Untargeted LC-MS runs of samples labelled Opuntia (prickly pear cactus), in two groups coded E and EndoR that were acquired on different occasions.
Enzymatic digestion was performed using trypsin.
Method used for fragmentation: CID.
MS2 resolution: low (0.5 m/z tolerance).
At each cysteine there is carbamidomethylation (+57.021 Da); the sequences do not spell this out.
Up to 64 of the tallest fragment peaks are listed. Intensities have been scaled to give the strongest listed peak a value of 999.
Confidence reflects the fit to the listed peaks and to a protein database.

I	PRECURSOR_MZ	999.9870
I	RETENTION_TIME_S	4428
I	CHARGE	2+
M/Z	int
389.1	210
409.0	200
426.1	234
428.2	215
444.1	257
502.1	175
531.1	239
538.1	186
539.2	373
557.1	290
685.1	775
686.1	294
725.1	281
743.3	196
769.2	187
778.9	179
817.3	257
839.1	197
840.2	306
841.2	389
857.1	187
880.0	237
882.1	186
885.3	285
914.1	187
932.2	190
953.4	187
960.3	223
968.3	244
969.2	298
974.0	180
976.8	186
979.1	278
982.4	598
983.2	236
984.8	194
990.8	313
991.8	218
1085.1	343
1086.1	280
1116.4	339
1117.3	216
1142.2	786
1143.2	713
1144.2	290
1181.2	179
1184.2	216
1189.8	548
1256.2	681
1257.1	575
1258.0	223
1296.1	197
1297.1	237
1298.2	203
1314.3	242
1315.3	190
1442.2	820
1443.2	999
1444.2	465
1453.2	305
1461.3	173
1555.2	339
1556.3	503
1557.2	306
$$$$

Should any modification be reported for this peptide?
Yes, oxidation on M10.

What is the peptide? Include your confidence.
TQTIIWNGPM(+15.99)GVFEFDK (99%)

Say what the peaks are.
y12	1442.2
y10	1142.2
y5	685.1
y10 isotope	1143.2
y11	1256.2
y11 isotope	1257.1
y7	841.2
b5-H2O	539.2
y9	1085.1
precursor-H2O^2+	990.8
b7-NH3	840.2
y5 isotope	686.1
b5	557.1
y15^2+	885.3
b6-H2O	725.1
y9 isotope	1086.1
b4	444.1
b12	1314.3
b4-H2O	426.1
y3	409.0
b7-H2O	839.1
b6	743.3
b12 isotope	1315.3
b7	857.1
b8	914.1
y4	538.1
b13	1461.3

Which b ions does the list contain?
b4, b5, b6, b7, b8, b12 and b13.

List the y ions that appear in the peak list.
y3, y4, y5, y7, y9, y10, y11, y12 and y15.

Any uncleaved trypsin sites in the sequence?
It has none.

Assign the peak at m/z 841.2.
m/z 841.2: y7, the last 7 residues (GVFEFDK), charge 1+.